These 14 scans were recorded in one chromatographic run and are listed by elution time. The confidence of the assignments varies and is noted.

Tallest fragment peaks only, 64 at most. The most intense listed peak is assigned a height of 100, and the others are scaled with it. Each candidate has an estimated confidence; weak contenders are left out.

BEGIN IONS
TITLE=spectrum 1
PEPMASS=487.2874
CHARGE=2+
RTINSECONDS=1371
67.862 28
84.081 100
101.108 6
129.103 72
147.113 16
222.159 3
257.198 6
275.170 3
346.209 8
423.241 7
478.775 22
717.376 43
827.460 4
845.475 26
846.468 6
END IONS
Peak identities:
84.081: immonium K-NH3
129.103: y1-H2O
717.376: y7
845.475: y8
478.775: precursor-NH3++
147.113: y1
346.209: y4
423.241: y8++
101.108: a1
257.198: b2
827.460: b8
275.170: y3
Candidate peptides:
- KKLEEAGAK: 98%
Theoretical neutral mass: 972.5604 Da
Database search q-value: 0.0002

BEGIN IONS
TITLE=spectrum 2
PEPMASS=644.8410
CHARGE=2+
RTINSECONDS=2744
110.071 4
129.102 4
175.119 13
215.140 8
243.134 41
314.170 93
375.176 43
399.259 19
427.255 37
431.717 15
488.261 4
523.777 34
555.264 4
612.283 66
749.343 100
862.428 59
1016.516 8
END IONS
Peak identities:
749.343: y7
314.170: b3
612.283: y6
862.428: y8
375.176: y7++
243.134: b2
427.255: b4
523.777: y10++
399.259: a4
431.717: y8++
175.119: y1
215.140: a2
488.261: y9++
110.071: immonium H
555.264: y5
Candidate peptides:
- LEAIIHGGGHER: 99%
Theoretical neutral mass: 1287.6684 Da
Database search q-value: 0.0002

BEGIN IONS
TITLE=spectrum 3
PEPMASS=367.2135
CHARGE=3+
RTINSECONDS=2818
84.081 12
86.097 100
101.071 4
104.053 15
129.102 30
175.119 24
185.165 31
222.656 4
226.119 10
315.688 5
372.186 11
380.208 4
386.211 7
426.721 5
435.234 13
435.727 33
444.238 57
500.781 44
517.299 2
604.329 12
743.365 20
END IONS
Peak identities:
86.097: immonium L/I
444.238: y7++
500.781: y8++
435.727: y7-NH3++
185.165: a2
175.119: y1
435.234: y7-H2O++
315.688: y5++
380.208: y6++
101.071: immonium Q
222.656: y3++
Candidate peptides:
- VLQEGEIRR: 99%
Theoretical neutral mass: 1098.6146 Da
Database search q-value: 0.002

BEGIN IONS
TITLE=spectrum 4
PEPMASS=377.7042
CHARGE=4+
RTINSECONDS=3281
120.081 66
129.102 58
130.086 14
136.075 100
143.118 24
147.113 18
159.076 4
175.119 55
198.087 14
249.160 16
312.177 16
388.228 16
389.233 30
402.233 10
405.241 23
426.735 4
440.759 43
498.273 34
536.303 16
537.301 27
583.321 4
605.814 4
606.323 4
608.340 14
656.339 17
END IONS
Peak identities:
175.119: y1
440.759: y7++
498.273: y8++
405.241: y6++
656.339: y12++
312.177: y2
605.814: y11++
Candidate peptides:
- VPTGSADAVRIEHR: 50%
- VPTGSADAVRLEHR: 50%
These differ only by I and L, which have the same mass.

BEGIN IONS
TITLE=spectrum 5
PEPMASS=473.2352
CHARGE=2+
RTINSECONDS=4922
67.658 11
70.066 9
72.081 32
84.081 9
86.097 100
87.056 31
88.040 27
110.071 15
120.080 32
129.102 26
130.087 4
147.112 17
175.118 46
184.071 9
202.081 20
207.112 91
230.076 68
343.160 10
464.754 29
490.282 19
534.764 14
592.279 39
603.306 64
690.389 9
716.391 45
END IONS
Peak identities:
86.097: immonium L/I
230.076: b2
603.306: y5
175.118: y1
716.391: y6
87.056: a1
88.040: immonium D
202.081: a2
343.160: b3
Candidate peptides:
- NDLEALDR: 85%
Theoretical neutral mass: 944.4563 Da
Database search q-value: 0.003

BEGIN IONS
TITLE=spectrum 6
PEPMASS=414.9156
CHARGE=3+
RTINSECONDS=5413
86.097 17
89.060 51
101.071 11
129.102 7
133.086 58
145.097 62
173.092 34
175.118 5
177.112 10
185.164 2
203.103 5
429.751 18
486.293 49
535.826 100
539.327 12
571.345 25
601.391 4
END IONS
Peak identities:
535.826: y9++
145.097: a2
486.293: y8++
173.092: b2
571.345: y10++
429.751: y7++
86.097: immonium L/I
539.327: y5
175.118: y1
Candidate peptides:
- TAVLYRPLPGR: 99%
Theoretical neutral mass: 1241.7244 Da
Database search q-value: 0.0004

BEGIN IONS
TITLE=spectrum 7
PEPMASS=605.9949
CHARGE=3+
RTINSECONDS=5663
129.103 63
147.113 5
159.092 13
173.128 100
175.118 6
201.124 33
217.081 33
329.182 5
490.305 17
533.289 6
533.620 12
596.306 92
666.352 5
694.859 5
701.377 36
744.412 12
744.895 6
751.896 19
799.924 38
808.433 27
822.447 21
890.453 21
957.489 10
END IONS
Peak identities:
173.128: a2
596.306: b6-H2O
799.924: y14-NH3++
201.124: b2
808.433: y14++
890.453: y7
744.412: y13++
175.118: y1
694.859: y12++
329.182: b3
Candidate peptides:
- TVQVEGALKHTSYLNR: 90%
Theoretical neutral mass: 1814.9639 Da
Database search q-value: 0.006

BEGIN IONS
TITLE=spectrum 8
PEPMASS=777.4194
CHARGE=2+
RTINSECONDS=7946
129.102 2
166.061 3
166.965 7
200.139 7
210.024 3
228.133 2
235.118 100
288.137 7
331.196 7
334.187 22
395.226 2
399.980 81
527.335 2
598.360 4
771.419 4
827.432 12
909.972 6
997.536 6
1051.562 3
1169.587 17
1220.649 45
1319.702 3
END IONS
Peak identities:
235.118: b2
1220.649: y11
334.187: b3
1319.702: y12
129.102: y1-H2O
Candidate peptides:
- PHVPVTELSQYVGK: 60%
Likely co-fragmented peptide: VGMVGDGINDAPALAR/2 at m/z 778.40, with b3 288.137, y8 827.432, y10 997.536, y12 1169.587

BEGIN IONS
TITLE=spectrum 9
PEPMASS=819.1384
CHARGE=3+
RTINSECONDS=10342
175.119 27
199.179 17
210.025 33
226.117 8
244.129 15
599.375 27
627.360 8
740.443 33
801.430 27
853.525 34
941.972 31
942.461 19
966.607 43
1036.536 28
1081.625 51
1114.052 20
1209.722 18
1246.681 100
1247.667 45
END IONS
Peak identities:
1246.681: y12
1081.625: b10
966.607: b9
853.525: b8
740.443: b7
1036.536: y10
1209.722: b11
244.129: internal-DK
627.360: b6
Candidate peptides:
- RNVSGIILLDKPLGFTSNAALQK: 90%
Theoretical neutral mass: 2454.3958 Da
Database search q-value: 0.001

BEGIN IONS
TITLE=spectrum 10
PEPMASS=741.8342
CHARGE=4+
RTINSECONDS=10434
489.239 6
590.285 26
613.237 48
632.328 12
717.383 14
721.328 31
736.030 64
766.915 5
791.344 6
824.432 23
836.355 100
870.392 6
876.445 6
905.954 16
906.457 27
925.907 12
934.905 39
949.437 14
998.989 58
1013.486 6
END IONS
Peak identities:
836.355: y7
613.237: b5
934.905: b17++
721.328: y6
590.285: y5
949.437: y8
925.907: b17-H2O++
870.392: b16++
489.239: y4
Candidate peptides:
- VTHC[Carbamidomethyl]DPRPEGGFEVGTEFIDMTDAQR: 90%
Theoretical neutral mass: 2963.3178 Da
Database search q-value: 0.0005

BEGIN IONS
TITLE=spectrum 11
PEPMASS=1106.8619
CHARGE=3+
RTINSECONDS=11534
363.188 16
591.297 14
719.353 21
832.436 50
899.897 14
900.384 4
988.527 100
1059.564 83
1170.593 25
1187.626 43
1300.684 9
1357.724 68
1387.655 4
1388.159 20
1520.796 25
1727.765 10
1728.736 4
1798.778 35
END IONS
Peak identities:
988.527: y9
1059.564: y10
1357.724: y13
832.436: y7
1187.626: y11
1798.778: b17
1170.593: y11-NH3
1520.796: y14
719.353: y6
363.188: y3
899.897: b17++
591.297: y5
1727.765: b16
1387.655: y26++
Candidate peptides:
- LTQDSPGASRDTDYGYAYGLQAGVIQDITDK: 90%
Theoretical neutral mass: 3317.5688 Da
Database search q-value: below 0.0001

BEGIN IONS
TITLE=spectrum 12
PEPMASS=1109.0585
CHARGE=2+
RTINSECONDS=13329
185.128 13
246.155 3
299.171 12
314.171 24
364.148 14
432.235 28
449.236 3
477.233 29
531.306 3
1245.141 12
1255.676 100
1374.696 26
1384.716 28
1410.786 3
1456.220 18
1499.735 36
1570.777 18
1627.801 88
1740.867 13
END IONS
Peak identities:
1255.676: y11
1627.801: y15
1499.735: y13
477.233: b4
432.235: y3
1384.716: y12
314.171: b3
1570.777: y14
364.148: internal-AEY
185.128: b2
1740.867: y16
299.171: internal-NAL
531.306: y4
449.236: a4
246.155: y2
Candidate peptides:
- IAEYLGADEPSLENALVWAR: 99%
Theoretical neutral mass: 2216.1113 Da
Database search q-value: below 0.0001

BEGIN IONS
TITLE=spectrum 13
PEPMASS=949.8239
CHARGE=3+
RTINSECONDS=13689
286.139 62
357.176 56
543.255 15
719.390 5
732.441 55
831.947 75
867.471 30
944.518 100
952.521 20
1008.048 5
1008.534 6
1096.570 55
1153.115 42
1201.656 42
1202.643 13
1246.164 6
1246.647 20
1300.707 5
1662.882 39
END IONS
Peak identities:
944.518: y8
831.947: y16++
286.139: b3
357.176: b4
1096.570: y21++
732.441: y6
1153.115: y22++
1201.656: y11
1662.882: y16
867.471: y17++
952.521: y19++
543.255: b5
1246.164: y23++
1300.707: y12
1008.048: y20-NH3++
719.390: y13++
Candidate peptides:
- DAVAWLC[Carbamidomethyl]QGLAPGAHVSAVPDYPALLR: 90%
Theoretical neutral mass: 2846.4538 Da
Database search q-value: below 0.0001

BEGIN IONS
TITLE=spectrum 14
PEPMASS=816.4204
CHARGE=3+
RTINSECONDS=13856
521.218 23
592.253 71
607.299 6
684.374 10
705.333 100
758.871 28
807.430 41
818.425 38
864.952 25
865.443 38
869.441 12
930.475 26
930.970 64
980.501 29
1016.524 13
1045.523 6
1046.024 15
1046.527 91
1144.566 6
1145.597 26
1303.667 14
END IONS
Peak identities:
705.333: y6
1046.527: y9
592.253: y5
818.425: y7
758.871: b14++
1145.597: y10
521.218: y4
1303.667: y12
1016.524: b9
869.441: b8
684.374: b6
607.299: b11-H2O++
1144.566: b10
Candidate peptides:
- LADRLDGQFQSAVDLILAC[Carbamidomethyl]EGR: 90%
Theoretical neutral mass: 2446.2275 Da
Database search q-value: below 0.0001

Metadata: The biological material was derived from Pseudomonas putida KT2440. The sample: strain: PaW85 (KT2440 isogenic); material: whole cells; genotype: truA deletion; medium: M9 glucose + casamino acids; time: mid-log phase. The peptides result from digestion with trypsin. The mass spectrometer was LTQ Orbitrap XL.